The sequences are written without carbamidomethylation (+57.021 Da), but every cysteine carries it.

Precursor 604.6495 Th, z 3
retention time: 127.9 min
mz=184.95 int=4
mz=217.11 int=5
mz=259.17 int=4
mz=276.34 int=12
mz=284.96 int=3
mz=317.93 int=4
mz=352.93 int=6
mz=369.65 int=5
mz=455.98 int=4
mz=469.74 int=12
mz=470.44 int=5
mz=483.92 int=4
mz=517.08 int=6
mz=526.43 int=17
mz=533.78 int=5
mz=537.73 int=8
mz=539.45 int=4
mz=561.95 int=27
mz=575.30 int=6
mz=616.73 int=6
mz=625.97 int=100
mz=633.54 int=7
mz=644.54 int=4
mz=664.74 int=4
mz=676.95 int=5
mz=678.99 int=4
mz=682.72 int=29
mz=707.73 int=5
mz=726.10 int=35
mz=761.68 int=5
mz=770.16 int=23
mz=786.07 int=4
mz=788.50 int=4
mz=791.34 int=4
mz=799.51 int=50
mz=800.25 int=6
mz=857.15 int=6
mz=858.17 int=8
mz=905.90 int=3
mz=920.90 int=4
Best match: VDFSLAGALNSGFKETR
P(correct): 0.99
Modified residues: none | Monoisotopic mass: 1810.9214 Da | Matched intensity: 65% | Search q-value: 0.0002 | Source protein: Glial fibrillary acidic protein (GFAP, Q28115)
Fragment matches: 276.34 y2, 469.74 y8++, 526.43 y9++, 561.95 y10++, 625.97 y12++, 633.54 b6, 682.72 y13++, 726.10 y14++, 761.68 b8, 799.51 y15++, 857.15 y16++

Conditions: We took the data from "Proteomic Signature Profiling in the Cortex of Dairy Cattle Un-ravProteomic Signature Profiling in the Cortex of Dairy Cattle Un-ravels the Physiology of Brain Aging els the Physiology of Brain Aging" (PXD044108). Material from Bos taurus was analysed. Sample details: material: brain cortex; health: healthy; treatment: aged (16-24 years). The digesting enzyme was trypsin. Mass spectrometer: LTQ Orbitrap. Fragmentation method: CID. Low-resolution MS/MS; allow 0.5 m/z on fragment masses.